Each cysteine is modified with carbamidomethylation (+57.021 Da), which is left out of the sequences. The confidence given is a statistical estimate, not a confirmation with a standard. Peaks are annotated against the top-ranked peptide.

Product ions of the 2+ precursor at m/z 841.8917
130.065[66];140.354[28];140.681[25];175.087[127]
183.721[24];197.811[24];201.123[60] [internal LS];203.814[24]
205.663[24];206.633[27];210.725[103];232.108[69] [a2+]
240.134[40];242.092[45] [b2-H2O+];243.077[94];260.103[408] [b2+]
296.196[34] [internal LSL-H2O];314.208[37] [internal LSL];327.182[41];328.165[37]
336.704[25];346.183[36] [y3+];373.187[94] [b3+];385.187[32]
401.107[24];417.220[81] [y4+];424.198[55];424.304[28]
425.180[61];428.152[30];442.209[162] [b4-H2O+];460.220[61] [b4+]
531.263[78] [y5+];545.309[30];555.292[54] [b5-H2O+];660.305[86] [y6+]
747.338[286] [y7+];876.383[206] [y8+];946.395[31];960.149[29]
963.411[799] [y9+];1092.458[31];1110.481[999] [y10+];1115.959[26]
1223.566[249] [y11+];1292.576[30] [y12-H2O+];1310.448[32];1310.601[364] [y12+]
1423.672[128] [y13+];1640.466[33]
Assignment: GW(ox)LSLFSESENAGNR
Confidence in the match: 0.75
Not ruled out: other - 0.25

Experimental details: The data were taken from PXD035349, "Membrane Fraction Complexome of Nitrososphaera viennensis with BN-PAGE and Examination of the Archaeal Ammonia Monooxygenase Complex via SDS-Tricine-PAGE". Sample: Nitrososphaera viennensis EN76. The study characterises the membrane protein complexes of the ammonia-oxidizing archaeon Nitrososphaera viennensis to determine the subunit composition of the ammonia monooxygenase (AMO) complex. Membrane proteins from bioreactor-grown cells were separated by blue native PAGE, and gel bands were analysed by proteomics. The main AMO band was further resolved by SDS-Tricine-PAGE, and an AmoC band was digested with trypsin, chymotrypsin or GluC to distinguish AmoC homologs. Conditions of this sample: strain: EN76; material: membrane fraction; medium: freshwater medium with ammonium chloride and pyruvate; setting: continuous bioreactor culture; extract: n-dodecyl-beta-D-maltoside solubilised membrane proteins, gel bands. The proteins were cleaved with trypsin. What were the spectra measured on? Q Exactive HF. Fragment peaks have been charge-reduced to 1+ wherever their charge could be determined.